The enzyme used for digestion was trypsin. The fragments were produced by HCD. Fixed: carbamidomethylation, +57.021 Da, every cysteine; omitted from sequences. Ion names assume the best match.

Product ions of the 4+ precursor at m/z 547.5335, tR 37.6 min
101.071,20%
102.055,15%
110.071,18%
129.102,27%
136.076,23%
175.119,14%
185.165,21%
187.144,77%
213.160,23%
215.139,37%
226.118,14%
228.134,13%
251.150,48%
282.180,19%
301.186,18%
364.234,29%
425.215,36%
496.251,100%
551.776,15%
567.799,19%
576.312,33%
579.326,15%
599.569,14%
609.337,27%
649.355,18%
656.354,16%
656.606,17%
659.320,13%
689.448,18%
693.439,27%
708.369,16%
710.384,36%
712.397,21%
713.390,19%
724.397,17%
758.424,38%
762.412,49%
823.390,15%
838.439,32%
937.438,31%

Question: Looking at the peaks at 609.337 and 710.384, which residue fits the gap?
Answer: Here the gap is 101.047, a match for threonine (T) with its residue mass of 101.048.

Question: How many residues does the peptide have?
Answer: It has 19 residues.

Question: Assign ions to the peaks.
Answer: y1 +R (175.12); y3 +SY (425.22); y4 +A (496.25); y5 +L (609.34); y6 +T (710.38); y7 +Q (838.44); y10++ +ANK (576.31); b2 +IH (251.15); b3 +I (364.23); b5 +SQ (579.33); b6 +E (708.37); b7 +D (823.39); b8 +N (937.44); y10-NH3++ (567.80); internal TL-CO (187.14); internal TL (215.14); Q immonium (101.07); E immonium (102.06); H immonium (110.07); Y immonium (136.08)

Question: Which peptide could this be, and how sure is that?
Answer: IHISQEDNVANKQTLASYR
ID confidence: very high
Alternatives: -

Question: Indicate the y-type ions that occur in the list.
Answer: y1, y3, y4, y5, y6, y7 and y10.

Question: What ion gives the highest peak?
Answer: m/z 496.251 is labelled y4, which refers to the last 4 residues (ASYR), charge 1+.